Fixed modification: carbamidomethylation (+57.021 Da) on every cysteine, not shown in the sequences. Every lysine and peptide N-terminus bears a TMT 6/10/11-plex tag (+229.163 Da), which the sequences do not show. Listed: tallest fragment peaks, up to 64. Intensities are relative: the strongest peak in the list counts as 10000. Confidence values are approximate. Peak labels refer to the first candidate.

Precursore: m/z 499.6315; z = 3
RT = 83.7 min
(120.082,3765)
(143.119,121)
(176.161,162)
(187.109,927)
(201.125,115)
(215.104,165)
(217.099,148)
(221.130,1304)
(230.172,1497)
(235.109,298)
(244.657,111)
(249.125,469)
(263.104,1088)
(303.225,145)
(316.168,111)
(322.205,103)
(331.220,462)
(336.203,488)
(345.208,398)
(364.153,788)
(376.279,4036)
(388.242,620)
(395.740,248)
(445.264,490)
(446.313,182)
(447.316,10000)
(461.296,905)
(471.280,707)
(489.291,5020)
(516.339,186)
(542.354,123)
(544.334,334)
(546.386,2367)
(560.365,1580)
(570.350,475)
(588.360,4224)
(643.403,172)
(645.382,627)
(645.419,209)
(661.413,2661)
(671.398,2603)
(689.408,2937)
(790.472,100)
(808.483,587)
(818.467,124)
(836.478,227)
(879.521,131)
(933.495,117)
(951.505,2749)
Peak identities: 376.279: y1 +K, 447.316: y2 +A, 546.386: y3 +V, 661.413: y4 +D, 808.483: y5 +F, 331.220: b1 +T, 388.242: b2 +G, 489.291: b3 +T, 588.360: b4 +V, 689.408: b5 +T, 836.478: b6 +F, 951.505: b7 +D, 643.403: y4-H2O, 322.205: y4-H2O++, 790.472: y5-H2O, 395.740: y5-H2O++, 471.280: b3-H2O, 570.350: b4-H2O, 671.398: b5-H2O, 818.467: b6-H2O, 933.495: b7-H2O, 303.225: a1, 461.296: a3, 560.365: a4, 187.109: internal DV-CO, 201.125: internal TV, 215.104: internal DV, 221.130: internal TF-CO, 235.109: internal FD-CO, 249.125: internal TF, 263.104: internal FD, 364.153: internal TFD, 120.082: F immonium, 230.172: cleaved tag
Best hit: TGTVTFDVAK (0.99)
Elemental formula: C62[13C]8H115N13[15N]2O20 | Mass error: +5.0 ppm | Share of listed intensity explained: 93% | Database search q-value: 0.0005 | Residues whose order the peaks leave open: none

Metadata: The biological source of the sample is Desulfitobacterium hafniense DCB-2. The sample: strain: DCB-2; material: cells; extract: OFF-Gel peptide fraction; fraction: 05. enzyme=trypsin. The spectra come from Orbitrap Fusion Lumos, and fragmentation was by HCD.